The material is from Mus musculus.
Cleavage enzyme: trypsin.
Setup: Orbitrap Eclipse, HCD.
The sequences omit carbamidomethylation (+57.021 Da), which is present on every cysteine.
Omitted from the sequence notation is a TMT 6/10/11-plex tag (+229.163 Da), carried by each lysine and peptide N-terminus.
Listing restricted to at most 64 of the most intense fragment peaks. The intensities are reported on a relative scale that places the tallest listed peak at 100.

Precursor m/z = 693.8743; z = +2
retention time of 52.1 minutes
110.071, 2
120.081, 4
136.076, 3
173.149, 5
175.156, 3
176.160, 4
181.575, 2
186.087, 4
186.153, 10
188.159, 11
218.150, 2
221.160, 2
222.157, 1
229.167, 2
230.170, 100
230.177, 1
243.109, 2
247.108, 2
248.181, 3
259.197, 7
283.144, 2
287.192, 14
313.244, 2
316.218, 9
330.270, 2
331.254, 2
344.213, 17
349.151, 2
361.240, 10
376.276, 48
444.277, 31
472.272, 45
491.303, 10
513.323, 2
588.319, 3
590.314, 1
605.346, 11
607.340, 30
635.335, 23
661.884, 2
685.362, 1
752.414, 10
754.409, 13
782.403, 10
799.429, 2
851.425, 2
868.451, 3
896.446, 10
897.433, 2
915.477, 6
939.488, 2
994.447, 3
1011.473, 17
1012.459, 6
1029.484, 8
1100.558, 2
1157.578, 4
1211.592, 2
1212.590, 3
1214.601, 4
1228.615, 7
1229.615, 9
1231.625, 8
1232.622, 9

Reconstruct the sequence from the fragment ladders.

Precursor: m/z 693.8743; charge: 2+; neutral mass: 1385.734 Da.

y ladder, read from the C-terminal end, beginning with water plus a proton (19.018):
y1 376.276: +357.258 = K(+229.16)
y2 491.303: +115.027 = D
y3 605.346: +114.043 = N
y4 752.414: +147.068 = F
y5 915.477: +163.063 = Y
y7 1100.558: +185.081 = maybe A + N, or G + Q; order not shown
MH+ exceeds the last y ion by 286.18, corresponding to G with the terminal +229.16

Start at 1.007 (a proton) and follow the b series from the N-terminus:
b1 287.192: +286.185 = G with the terminal +229.16
b2 344.213: +57.021 = G
b3 472.272: +128.059 = Q
b4 635.335: +163.063 = Y
b5 782.403: +147.068 = F
b6 896.446: +114.043 = N
b7 1011.473: +115.027 = D
Delta (MH+ - H2O - last b): 357.26 = K(+229.16)

This spectrum was matched to GGQYFNDK, which has a computed mass of 1385.735 Da.

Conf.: 0.99
Peak labels:
120.08	imm F
136.08	imm Y
186.09	int GQ
230.17	cleaved tag
259.20	a1+
287.19	b1+
316.22	a2+
344.21	b2+
349.15	int GQY
376.28	y1+
444.28	a3+
472.27	b3+
491.30	y2+
588.32	y3-NH3+
605.35	y3+
607.34	a4+
635.34	b4+
685.36	precursor-NH3++
752.41	y4+
754.41	a5+
782.40	b5+
868.45	a6+
896.45	b6+
915.48	y5+
994.45	b7-NH3+
1011.47	b7+
1100.56	y7+